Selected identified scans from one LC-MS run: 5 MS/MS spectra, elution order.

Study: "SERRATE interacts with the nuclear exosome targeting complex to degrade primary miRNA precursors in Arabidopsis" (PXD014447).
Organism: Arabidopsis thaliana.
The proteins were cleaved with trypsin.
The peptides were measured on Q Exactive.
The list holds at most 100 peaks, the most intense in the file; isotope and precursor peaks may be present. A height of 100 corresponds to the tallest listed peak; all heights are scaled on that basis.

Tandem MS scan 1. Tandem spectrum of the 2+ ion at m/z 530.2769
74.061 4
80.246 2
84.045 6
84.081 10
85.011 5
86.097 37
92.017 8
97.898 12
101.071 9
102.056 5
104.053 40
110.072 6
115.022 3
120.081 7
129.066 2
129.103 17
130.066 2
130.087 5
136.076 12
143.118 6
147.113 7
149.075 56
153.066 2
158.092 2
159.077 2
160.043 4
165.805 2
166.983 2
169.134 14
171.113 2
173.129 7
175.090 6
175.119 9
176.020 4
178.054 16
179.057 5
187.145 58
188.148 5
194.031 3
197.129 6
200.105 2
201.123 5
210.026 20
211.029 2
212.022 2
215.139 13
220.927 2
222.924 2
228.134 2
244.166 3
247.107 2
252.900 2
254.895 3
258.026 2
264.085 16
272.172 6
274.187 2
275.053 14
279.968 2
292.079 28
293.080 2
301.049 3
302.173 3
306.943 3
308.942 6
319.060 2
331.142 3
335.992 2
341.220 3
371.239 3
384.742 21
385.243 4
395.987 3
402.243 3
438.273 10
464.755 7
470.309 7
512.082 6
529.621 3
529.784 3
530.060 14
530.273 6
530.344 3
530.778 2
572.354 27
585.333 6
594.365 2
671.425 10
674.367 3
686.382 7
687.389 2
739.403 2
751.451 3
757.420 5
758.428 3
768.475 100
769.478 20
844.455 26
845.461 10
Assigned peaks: 84.045 (Q-17 immonium), 86.097 (L/I immonium), 101.071 (Q immonium), 104.053 (M immonium), 158.092 (y1-17), 175.119 (y1), 264.085 (a2), 274.187 (y2), 292.079 (b2), 293.080 (b2 13C), 341.220 (int(LQV)), 384.742 (y7^2), 385.243 (y7^2 13C), 402.243 (y3), 464.755 (y8^2), 530.273 (p^2), 530.778 (p^2 13C), 572.354 (y5), 594.365 (int(PVGLQV)), 671.425 (y6), 751.451 (y7-17), 768.475 (y7), 769.478 (y7 13C)
Best hit: MC(cam)PVGLQVR
Conf.: very high, 99%
Competing matches: none
Intensity explained: 40%
Neutral mass: 1058.539 Da
Order not shown by the fragments: G5-L6
Likely also present: TLSATDVVPR (2+, m/z 529.80): 215.139 (b2), 272.172 (y2), 302.173 (b3), 371.239 (y3), 470.309 (y4), 585.333 (y5), 686.382 (y6), 757.420 (y7), 844.455 (y8)

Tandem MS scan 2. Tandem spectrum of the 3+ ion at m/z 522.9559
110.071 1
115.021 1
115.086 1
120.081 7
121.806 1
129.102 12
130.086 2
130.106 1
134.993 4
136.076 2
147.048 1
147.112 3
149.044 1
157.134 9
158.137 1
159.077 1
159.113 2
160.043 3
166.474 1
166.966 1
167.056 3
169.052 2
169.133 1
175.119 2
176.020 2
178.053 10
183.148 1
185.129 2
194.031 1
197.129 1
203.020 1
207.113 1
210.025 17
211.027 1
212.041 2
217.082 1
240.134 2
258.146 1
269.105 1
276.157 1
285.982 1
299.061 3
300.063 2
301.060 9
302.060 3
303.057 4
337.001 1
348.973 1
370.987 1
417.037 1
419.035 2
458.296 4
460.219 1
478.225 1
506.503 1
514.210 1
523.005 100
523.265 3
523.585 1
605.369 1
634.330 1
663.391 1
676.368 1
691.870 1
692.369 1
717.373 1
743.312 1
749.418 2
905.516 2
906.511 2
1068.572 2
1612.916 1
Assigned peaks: 120.081 (F immonium), 129.102 (y1-18), 130.086 (y1-17), 130.106 (y1-18 13C), 136.076 (Y immonium), 147.112 (y1), 157.134 (a2), 158.137 (a2 13C), 185.129 (b2), 458.296 (y4), 605.369 (y5), 691.870 (y13^2), 692.369 (y13^2 13C), 749.418 (y7), 905.516 (y9), 906.511 (y9 13C), 1068.572 (y10)
Best hit: ALGEKYGVSGFPTLK
Conf.: very high, 99%
Competing matches: none
Intensity explained: 20%
Neutral mass: 1565.846 Da
Order not shown by the fragments: A1-L2, G3-K5, G7-V8, S9-G10, P12-L14

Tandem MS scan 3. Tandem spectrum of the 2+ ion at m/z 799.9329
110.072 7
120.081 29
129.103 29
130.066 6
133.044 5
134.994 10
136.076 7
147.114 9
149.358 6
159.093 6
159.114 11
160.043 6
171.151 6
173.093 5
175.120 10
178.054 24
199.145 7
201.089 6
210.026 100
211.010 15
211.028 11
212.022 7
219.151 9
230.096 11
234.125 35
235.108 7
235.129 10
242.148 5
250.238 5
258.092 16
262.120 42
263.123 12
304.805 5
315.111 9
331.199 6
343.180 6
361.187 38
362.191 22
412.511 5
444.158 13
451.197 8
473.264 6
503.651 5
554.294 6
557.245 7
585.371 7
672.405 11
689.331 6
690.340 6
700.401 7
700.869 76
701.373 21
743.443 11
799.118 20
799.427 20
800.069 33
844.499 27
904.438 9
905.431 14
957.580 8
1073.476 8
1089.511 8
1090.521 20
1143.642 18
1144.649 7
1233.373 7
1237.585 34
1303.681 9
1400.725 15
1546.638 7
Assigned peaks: 133.044 (C(cam) immonium), 171.151 (a2), 175.120 (y1), 199.145 (b2), 315.111 (int(PC(cam)G)), 444.158 (int(PC(cam)GE)), 557.245 (int(PC(cam)GEL)), 585.371 (y5), 672.405 (y6), 700.869 (y13^2), 701.373 (y13^2 13C), 743.443 (y7), 844.499 (y8), 957.580 (y9), 1143.642 (y11), 1144.649 (y11 13C), 1303.681 (y12), 1400.725 (y13)
Best hit: VVPC(cam)GELTASPSLLR
Conf.: very high, 99%
Competing matches: none
Intensity explained: 26%
Neutral mass: 1597.851 Da
Order not shown by the fragments: G5-E6, P11-L14

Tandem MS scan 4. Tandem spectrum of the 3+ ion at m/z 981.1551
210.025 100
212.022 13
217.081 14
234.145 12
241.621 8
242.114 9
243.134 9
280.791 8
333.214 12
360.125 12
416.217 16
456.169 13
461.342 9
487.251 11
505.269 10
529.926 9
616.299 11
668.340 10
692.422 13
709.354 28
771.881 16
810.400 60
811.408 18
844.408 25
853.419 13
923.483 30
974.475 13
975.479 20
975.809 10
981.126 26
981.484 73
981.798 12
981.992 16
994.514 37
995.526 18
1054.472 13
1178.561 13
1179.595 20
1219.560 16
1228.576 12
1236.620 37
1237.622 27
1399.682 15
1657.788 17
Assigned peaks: 234.145 (y2), 243.134 (int(IE)), 333.214 (y3), 416.217 (b4), 487.251 (b5), 505.269 (y5), 616.299 (b6), 709.354 (y7), 771.881 (b14^2), 810.400 (y8), 811.408 (y8 13C), 844.408 (b8), 853.419 (b15^2), 923.483 (y9), 974.475 (b18^2), 975.479 (p-17^3), 975.809 (p-17^3 13C), 994.514 (y10), 995.526 (y10 13C), 1179.595 (y12), 1236.620 (y13), 1237.622 (y13 13C), 1399.682 (y14), 1657.788 (y16)
Best hit: SAKEAEEVAKQIEEYGGQAITFGGDVSK
Conf.: very high, 99%
Competing matches: none
Intensity explained: 55%
Neutral mass: 2940.443 Da
Order not shown by the fragments: S1-E4, E7-V8, A9-I12, G17-Q18, F22-G23, G24-D25, S27-K28

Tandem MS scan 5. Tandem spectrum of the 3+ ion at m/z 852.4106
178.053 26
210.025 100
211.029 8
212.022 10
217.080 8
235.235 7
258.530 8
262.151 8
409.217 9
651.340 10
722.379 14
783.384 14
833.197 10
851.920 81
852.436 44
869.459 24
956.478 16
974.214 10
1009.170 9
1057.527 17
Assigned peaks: 262.151 (y2), 409.217 (y3), 651.340 (y5), 722.379 (y6), 869.459 (y7), 956.478 (y8), 1057.527 (y9)
Best hit: ATPKEELDAIDDAETSFAEIFSR
Conf.: high, 90%
Competing matches: none
Intensity explained: 23%
Neutral mass: 2554.210 Da
Order not shown by the fragments: A1-E14, E19-I20, S22-R23